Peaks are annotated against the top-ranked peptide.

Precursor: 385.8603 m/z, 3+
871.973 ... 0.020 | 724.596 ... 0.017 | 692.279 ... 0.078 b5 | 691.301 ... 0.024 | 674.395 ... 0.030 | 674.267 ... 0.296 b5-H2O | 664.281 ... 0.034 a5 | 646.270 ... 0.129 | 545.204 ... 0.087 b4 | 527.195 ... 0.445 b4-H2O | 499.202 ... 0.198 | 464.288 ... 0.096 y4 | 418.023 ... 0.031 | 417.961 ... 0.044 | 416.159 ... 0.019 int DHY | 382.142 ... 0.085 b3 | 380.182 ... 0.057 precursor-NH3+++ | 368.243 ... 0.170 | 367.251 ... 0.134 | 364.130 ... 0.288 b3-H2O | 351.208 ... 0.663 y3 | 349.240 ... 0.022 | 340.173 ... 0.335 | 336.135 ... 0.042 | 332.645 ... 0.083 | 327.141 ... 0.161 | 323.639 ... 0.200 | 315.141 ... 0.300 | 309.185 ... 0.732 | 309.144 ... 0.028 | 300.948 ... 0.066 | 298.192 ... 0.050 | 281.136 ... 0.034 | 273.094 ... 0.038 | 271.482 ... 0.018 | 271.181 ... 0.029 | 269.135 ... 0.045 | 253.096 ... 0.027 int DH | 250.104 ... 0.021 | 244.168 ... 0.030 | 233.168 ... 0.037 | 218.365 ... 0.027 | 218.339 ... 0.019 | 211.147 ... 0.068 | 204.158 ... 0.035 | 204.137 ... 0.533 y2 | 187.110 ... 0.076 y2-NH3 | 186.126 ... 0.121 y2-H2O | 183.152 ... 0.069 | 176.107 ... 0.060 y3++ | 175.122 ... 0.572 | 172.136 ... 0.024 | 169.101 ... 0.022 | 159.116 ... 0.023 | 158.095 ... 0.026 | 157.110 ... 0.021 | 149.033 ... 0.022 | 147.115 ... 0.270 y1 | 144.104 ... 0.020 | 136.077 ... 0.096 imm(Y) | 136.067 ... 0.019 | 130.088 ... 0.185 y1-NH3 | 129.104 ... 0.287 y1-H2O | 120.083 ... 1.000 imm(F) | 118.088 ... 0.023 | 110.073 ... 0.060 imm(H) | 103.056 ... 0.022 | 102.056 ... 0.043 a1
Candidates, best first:
1. EDHYFIFGK	0.99
Mods: none | Precursor mass error: +16.8 ppm | Intensity explained: 55% | From protein: Putative tRNA (cytidine(34)-2'-O)-methyltransferase (trmL, A0A4R9CJE0) | Protein's organism: Carnobacterium divergens | Measured neutral mass: 1154.559 Da | Order not shown by the fragments: E1-H3

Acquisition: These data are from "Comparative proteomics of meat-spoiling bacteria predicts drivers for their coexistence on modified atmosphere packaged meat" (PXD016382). Proteins were subjected to digestion with trypsin. Note that the data were acquired on Q Exactive HF-X with HCD fragmentation.